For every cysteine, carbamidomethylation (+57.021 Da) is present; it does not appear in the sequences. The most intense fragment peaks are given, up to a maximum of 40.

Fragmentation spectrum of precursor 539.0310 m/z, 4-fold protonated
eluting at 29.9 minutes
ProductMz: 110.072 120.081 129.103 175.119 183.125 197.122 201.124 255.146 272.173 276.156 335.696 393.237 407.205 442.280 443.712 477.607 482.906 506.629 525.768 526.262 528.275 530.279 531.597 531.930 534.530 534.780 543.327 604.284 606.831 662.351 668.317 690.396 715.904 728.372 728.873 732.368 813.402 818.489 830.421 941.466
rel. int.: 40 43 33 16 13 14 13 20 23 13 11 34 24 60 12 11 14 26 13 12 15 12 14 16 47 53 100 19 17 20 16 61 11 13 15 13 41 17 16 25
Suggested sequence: RVHTGFDQHEQKFTGLPR (0.99)
Molecular formula: C95H145N31O27
Mass error: +1.1 ppm
Share of listed intensity explained: 77%
Backbone bonds with an ion: 13 of 17
Source protein: Serine/threonine-protein kinase PAK 4 (PAK4, O96013)
Position in protein: 20-37
Organism: Homo sapiens
Precursor neutral mass: 2152.095 Da
Ion assignments: 543.327 [y(5)], 690.396 [y(6)], 442.280 [y(4)], 534.780 [parent-NH3^4], 534.530 [parent-H2O^4], 120.081 [imm(F)], 813.402 [b(7)], 110.072 [imm(H)], 393.237 [b(3)], 941.466 [b(8)], 407.205 [b(7)^2], 272.173 [y(2)], 255.146 [y(2)-NH3], 662.351 [y(11)-NH3^2], 604.284 [b(10)^2], 818.489 [y(7)], 606.831 [y(10)^2], 175.119 [y(1)], 668.317 [b(11)^2], 830.421 [y(14)^2], 728.873 [y(12)^2 M+1], 197.122 [b(3)^2], 728.372 [y(12)^2], 276.156 [b(5)^2], 732.368 [b(12)^2]

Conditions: This sample is of Homo sapiens origin. These are HCD spectra.